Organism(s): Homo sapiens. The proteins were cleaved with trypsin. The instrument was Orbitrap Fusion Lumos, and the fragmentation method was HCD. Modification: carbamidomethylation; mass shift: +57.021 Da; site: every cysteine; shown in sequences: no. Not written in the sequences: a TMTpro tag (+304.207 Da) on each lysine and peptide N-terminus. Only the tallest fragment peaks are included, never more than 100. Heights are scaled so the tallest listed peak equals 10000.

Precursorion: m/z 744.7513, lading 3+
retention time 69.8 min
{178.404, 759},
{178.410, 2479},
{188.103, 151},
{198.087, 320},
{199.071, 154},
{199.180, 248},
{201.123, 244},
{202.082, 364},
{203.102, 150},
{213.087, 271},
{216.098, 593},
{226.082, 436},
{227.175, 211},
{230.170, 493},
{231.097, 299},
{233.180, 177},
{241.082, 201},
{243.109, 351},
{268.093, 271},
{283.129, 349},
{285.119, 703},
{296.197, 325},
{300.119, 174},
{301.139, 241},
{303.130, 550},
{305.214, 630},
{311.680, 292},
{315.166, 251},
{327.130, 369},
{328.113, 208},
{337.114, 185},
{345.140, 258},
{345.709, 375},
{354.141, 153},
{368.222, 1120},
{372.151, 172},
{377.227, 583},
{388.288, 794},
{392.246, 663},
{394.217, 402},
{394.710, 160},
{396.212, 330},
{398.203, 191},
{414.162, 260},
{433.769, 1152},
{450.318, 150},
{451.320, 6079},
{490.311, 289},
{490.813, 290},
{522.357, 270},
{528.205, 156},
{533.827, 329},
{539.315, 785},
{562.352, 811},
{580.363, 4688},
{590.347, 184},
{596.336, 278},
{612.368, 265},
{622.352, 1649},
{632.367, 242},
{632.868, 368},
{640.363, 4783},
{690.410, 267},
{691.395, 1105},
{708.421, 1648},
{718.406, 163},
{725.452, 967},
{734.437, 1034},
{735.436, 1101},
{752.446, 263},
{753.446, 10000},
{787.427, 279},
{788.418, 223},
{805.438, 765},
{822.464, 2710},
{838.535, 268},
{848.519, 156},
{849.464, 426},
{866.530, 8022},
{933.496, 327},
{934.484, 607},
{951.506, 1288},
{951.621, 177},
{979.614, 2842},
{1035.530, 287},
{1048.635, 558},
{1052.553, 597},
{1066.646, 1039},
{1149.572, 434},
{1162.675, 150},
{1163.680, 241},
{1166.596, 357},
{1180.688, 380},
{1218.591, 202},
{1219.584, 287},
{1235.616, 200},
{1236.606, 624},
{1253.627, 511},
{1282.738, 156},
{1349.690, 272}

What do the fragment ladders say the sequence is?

Neutral precursor mass: 2231.232 Da, from m/z 744.7513 at charge 3+.

From the C-terminus, the y series, with water plus one proton (19.018) as its origin:
y1 451.320: +432.302 = K(+304.21)
y2 580.363: +129.043 = E
y3 708.421: +128.058 = Q
y4 822.464: +114.043 = N
y5 951.506: +129.042 = E
y6 1052.553: +101.047 = T
y7 1166.596: +114.043 = N
y8 1253.627: +87.031 = S
The last y ion falls 978.61 short of MH+, which corresponds to a gap (residues unknown)

For the b series, read from the N-terminus and start from a proton (1.007):
b1 392.246: +391.239 = S with the terminal +304.21
b2 539.315: +147.069 = F
b3 640.363: +101.048 = T
b4 753.446: +113.083 = L/I
b5 866.530: +113.084 = L/I
b6 979.614: +113.084 = L/I
b7 1066.646: +87.032 = S
b8 1180.688: +114.042 = N

The peptide in the match is SFTILLSNTENQEK, at 2231.229 Da by calculation. The ladders do not distinguish L from I.

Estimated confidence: 99%
Ion assignments:
ion	m/z
b4	753.446
b5	866.530
y1	451.320
b3	640.363
y2	580.363
b6	979.614
y4	822.464
b3-H2O	622.352
y3	708.421
y5	951.506
y3-NH3	691.395
b4-H2O	735.436
b7	1066.646
a4	725.452
y2-H2O	562.352
b2	539.315
y4-NH3	805.438
int. SNT-H2O	285.119
b1	392.246
intact tag	305.214
y8-NH3	1236.606
y5-NH3	934.484
y6	1052.553
int. NT	216.098
b7-H2O	1048.635
int. SNT	303.130
y8	1253.627
y7-NH3	1149.572
b8	1180.688
y3-H2O^2	345.709
int. NTE-H2O	327.130
int. SN	202.082
y7	1166.596
int. NQ	243.109
y5-H2O	933.496
int. NT-H2O	198.087
int. TE	231.097
y6-NH3	1035.530
y9-NH3	1349.690
int. TE-H2O	213.087
a5	838.535
y3-H2O	690.410
a3	612.368
int. NTE	345.140
int. LSN	315.166
int. IL-CO	199.180
int. LS	201.123
int. IL	227.175
y8-H2O	1235.616
a6	951.621
int. ENQ	372.151
b5-H2O	848.519
int. ENQ-H2O	354.141
int. NT-CO	188.103
int. TE-CO	203.102
b8-H2O	1162.675